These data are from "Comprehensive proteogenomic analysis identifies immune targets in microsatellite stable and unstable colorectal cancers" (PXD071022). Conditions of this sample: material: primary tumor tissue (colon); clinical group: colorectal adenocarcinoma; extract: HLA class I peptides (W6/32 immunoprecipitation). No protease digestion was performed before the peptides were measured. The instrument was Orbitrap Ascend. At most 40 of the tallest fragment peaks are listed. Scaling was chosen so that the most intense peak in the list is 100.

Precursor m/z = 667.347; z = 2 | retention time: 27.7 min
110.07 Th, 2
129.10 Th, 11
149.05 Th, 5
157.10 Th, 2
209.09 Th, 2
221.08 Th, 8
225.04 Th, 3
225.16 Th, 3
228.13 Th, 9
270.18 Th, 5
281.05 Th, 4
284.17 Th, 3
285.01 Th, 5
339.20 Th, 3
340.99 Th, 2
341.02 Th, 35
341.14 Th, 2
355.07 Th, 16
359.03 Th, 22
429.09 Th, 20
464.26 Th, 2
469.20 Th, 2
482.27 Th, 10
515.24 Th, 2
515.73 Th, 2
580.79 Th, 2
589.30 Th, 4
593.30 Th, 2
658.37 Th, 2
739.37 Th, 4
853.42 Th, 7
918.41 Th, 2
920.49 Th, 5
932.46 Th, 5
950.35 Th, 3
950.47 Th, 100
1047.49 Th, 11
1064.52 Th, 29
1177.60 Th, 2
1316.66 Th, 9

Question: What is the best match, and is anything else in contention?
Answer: GVLNPNEQPTHK
Confidence: very strong

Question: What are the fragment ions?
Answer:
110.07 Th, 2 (Imm-H)
129.10 Th, 11 (a2)
149.05 Th, 5 (?)
157.10 Th, 2 (b2)
209.09 Th, 2 (?)
221.08 Th, 8 (?)
225.04 Th, 3 (?)
225.16 Th, 3 (?)
228.13 Th, 9 (int. LN)
270.18 Th, 5 (b3)
281.05 Th, 4 (?)
284.17 Th, 3 (y2)
285.01 Th, 5 (?)
339.20 Th, 3 (?)
340.99 Th, 2 (?)
341.02 Th, 35 (?)
341.14 Th, 2 (int. PNE)
355.07 Th, 16 (?)
359.03 Th, 22 (?)
429.09 Th, 20 (?)
464.26 Th, 2 (y4-H2O)
469.20 Th, 2 (int. PNEQ)
482.27 Th, 10 (y4)
515.24 Th, 2 (?)
515.73 Th, 2 (?)
580.79 Th, 2 (y10-NH3²⁺)
589.30 Th, 4 (y10²⁺)
593.30 Th, 2 (y5-NH3)
658.37 Th, 2 (?)
739.37 Th, 4 (y6)
853.42 Th, 7 (y7)
918.41 Th, 2 (?)
920.49 Th, 5 (?)
932.46 Th, 5 (b9-NH3)
950.35 Th, 3 (?)
950.47 Th, 100 (y8)
1047.49 Th, 11 (y9-NH3)
1064.52 Th, 29 (y9)
1177.60 Th, 2 (y10)
1316.66 Th, 9 (?)

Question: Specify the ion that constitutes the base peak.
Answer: At m/z 950.47: y8, corresponding to the last 8 residues (PNEQPTHK), charge 1+.

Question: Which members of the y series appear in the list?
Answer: y2, y4, y6, y7, y8, y9 and y10.

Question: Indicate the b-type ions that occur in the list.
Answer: b2 and b3.